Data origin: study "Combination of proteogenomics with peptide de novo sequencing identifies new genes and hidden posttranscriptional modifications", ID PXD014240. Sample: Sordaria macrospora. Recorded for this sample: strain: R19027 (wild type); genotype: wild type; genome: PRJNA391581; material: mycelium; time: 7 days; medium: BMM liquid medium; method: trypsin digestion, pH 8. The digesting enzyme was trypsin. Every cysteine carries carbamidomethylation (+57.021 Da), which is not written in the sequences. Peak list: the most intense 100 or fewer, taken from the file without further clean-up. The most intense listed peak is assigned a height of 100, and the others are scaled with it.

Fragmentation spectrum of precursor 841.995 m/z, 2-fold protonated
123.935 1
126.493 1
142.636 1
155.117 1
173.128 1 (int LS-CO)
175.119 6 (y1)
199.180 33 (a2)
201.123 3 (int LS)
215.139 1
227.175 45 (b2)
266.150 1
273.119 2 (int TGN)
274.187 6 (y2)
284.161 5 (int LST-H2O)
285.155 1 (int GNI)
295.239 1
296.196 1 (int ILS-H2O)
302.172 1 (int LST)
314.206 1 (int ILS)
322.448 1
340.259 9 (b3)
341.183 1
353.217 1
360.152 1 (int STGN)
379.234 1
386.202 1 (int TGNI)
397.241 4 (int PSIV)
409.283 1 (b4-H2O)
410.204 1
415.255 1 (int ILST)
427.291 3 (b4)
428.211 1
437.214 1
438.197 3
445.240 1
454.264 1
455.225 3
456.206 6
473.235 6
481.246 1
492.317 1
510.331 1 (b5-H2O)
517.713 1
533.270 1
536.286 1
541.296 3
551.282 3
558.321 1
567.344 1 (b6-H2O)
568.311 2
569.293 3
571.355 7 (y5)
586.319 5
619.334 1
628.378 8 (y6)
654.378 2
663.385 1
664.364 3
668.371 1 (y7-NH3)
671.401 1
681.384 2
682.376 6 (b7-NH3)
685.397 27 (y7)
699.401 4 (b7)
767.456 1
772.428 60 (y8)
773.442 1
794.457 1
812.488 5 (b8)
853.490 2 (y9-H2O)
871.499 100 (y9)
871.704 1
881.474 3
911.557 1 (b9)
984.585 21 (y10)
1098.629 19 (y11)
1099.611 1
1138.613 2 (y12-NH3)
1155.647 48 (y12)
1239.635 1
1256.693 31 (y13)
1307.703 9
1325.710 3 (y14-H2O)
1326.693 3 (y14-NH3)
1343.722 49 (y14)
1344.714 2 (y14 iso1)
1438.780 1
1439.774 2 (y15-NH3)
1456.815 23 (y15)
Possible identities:
#1 LILSTGNIVSGGPSIVR - 99%
Mods: none
Elemental formula: C74H131N21O23
Calculated mass: 1681.9727 Da
Bonds covered: 13 of 16
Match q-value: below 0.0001
From protein: GCS light chain (SMACR_06511, A0A8S8ZF87)
Residues: 4-20
Order not shown by the fragments: P13-I15